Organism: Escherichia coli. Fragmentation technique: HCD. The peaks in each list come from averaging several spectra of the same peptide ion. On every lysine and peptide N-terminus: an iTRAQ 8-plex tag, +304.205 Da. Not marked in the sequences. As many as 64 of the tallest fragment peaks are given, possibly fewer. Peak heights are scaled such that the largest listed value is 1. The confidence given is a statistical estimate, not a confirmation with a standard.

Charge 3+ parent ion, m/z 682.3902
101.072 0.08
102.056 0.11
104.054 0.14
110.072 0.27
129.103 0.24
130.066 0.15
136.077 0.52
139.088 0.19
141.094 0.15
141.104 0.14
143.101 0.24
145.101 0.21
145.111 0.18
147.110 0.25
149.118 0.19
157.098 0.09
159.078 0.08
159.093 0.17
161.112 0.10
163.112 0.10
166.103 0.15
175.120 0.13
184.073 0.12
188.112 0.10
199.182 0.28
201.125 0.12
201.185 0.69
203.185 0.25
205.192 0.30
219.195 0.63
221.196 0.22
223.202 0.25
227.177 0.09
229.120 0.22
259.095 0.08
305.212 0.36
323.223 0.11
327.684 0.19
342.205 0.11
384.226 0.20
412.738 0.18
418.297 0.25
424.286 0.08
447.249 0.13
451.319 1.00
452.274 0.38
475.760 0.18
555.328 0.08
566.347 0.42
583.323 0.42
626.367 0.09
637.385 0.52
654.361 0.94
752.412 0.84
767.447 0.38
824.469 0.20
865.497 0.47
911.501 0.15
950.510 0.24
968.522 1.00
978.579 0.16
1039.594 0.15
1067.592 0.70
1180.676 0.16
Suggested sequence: FMALGSGVIIDADK (confidence 99%)
Modifications: only the fixed ones; Theoretical neutral mass: 2044.1488 Da; Bonds covered: 12 of 13; Protein match: Periplasmic serine endoprotease DegP (degP, P0C0V0); Location: 110-123; Residues the ladder does not order: F1-M2
Marked peaks: imm(M) (104.054), GV-CO internal (129.103), GV internal (157.098), II-CO internal (199.182), ID-CO internal (201.125), II internal (227.177), ID internal (229.120), whole tag (305.212), IID internal (342.205), a1 (424.286), y1 (451.319), a2 (555.328), y2 (566.347), b2 (583.323), a3 (626.367), y3 (637.385), b3 (654.361), y4 (752.412), b4 (767.447), b5 (824.469), y5 (865.497), b6 (911.501), b7-H2O (950.510), b7 (968.522), y6 (978.579), a8 (1039.594), b8 (1067.592), b9 (1180.676)